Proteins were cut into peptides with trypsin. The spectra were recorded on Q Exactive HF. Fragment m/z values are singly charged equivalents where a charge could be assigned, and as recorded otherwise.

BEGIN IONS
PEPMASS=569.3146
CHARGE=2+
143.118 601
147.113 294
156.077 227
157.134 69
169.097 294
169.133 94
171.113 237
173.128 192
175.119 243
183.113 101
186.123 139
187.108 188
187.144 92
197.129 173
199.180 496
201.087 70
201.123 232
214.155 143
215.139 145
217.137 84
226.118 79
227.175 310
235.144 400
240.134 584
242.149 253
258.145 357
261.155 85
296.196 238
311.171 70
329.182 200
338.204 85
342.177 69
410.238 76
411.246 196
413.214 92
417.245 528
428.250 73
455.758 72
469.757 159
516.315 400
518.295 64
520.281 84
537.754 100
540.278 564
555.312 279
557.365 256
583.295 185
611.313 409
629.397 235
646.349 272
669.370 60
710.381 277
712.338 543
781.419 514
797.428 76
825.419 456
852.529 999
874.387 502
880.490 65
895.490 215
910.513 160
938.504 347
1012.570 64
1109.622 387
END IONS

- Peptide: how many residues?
  Length: 12 residues.

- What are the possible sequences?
  * VSAVAVAPTSVH	very high, 99%

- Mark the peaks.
  * 240.134 = b3-H2O
* 540.278 = y5
* 781.419 = y8
* 611.313 = y6
* 258.145 = b3
* 169.097 = b2-H2O
* 710.381 = y7
* 242.149 = internal AVA
* 156.077 = y1
* 329.182 = internal SAVA
* 187.108 = b2
* 410.238 = b5-H2O
* 428.250 = b5
* 342.177 = y3
* 880.490 = y9

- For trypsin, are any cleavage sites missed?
  No missed cleavages.

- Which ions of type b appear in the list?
  b2, b3 and b5.

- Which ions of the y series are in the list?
  y1, y3, y5, y6, y7, y8 and y9.

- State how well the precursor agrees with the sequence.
  The expected m/z is 569.3168, making the error -3.8 ppm.